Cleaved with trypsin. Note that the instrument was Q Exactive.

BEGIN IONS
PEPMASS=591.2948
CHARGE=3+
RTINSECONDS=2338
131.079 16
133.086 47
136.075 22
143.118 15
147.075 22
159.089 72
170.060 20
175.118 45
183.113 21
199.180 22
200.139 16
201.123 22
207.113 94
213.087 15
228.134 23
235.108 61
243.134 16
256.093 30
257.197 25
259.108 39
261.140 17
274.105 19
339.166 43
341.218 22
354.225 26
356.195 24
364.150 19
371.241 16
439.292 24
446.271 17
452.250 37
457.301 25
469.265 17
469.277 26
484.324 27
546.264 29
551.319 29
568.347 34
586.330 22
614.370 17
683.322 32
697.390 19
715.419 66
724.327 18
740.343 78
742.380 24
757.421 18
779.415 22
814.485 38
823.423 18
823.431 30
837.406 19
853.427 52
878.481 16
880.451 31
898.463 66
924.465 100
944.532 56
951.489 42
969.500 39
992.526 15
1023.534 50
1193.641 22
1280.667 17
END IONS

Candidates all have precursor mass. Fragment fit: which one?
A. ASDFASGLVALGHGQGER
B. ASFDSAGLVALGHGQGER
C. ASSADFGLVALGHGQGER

ASDFASGLVALGHGQGER, labeled A.

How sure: very strong
Fragment matches: 175.12: y_1 | 256.09: b_3-H2O | 274.11: b_3 | 341.22: internal GLVA | 546.26: y_5 | 683.32: y_6 | 740.34: y_7 | 853.43: y_8 | 924.47: y_9 | 1023.53: y_10 | 1193.64: y_12 | 1280.67: y_13